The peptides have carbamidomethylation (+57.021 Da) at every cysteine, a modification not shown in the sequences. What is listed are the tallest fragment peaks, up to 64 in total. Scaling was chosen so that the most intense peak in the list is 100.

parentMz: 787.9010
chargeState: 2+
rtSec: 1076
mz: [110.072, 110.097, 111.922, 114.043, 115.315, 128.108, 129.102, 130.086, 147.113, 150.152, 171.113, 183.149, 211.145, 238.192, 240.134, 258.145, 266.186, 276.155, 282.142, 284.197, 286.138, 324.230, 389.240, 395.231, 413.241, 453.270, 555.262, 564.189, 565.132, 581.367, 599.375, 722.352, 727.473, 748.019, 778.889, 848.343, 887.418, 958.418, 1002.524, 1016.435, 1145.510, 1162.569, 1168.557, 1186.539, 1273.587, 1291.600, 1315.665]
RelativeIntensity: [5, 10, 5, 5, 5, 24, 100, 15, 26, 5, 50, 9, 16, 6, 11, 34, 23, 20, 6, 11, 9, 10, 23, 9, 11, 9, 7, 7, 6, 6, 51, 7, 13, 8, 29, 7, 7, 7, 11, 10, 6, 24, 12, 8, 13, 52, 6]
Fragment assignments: {"y1": 147.113, "y2": 276.155, "y3": 389.240, "y5": 599.375, "y6": 727.473, "y8": 1002.524, "y9": 1162.569, "y10": 1291.600, "b2": 284.197, "b3": 413.241, "y1-H2O": 129.102, "y1-NH3": 130.086, "y2-H2O": 258.145, "y5-H2O": 581.367, "y10-H2O": 1273.587, "b2-H2O": 266.186, "b3-H2O": 395.231, "b4-H2O": 555.262, "b7-H2O": 958.418, "b9-H2O": 1168.557, "a1": 128.108, "prec-H2O²⁺": 778.889, "internal-PL-CO": 183.149, "internal-PL": 211.145, "internal-PLL": 324.230, "internal-PLLE": 453.270, "internal-CCDK": 564.189}
Suggested sequence: (+42.01)-LKECCDKPLLEK
Confidence: high, 85%
Next best: none found
Theoretical neutral mass: 1573.7844 Da
Error: +1.9 ppm
Intensity explained: 76%
Neutral mass: 1573.787 Da
Stretches of unproven order: L1-K2, C5-D6, P8-L9

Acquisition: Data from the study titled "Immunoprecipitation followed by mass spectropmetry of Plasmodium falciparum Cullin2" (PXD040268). Sampled organism(s): Plasmodium falciparum 3D7. Recorded for this sample: material: asexual blood-stage parasites (saponin-isolated); genotype: PfCullin-2-cDDHA knock-in (HA-tagged); treatment: bait PfCullin-2-HA; extract: anti-HA immunoprecipitate. The peptides come from proteins digested with trypsin. Acquired on Q Exactive HF with HCD.